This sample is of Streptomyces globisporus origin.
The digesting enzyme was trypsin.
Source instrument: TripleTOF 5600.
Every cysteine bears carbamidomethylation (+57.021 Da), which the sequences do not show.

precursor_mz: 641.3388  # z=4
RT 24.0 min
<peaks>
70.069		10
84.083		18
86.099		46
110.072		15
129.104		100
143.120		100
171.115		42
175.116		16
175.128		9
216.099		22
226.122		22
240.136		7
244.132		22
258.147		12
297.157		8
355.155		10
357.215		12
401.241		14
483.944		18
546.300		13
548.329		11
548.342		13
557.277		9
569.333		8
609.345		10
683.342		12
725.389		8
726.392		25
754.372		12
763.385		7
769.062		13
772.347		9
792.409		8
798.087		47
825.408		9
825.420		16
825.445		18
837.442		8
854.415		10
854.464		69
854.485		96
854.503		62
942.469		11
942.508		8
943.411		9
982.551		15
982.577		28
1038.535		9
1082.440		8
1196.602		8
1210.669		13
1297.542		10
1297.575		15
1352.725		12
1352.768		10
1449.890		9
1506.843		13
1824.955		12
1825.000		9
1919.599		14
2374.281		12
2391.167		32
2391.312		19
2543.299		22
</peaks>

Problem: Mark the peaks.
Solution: {"175.116": "y1", "854.485": "y8", "982.577": "y9", "548.329": "y10++", "1210.669": "y11", "1352.768": "y13", "483.944": "y14+++", "1506.843": "y15", "726.392": "y21+++", "769.062": "y22+++", "1196.602": "y23++", "798.087": "y23+++", "171.115": "b2", "258.147": "b3", "942.469": "b9", "557.277": "b11++", "569.333": "y5-NH3", "837.442": "y8-NH3", "240.136": "b3-H2O", "143.120": "a2", "216.099": "int(SQ)", "297.157": "int(GPAA)", "357.215": "int(DIK)", "86.099": "immonium L/I"}

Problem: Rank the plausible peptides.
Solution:
- GLSQGDRVENGPAADIKPGNNLALR | 0.99

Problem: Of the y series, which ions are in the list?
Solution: y1, y8, y9, y10, y11, y13, y14, y15, y21, y22 and y23.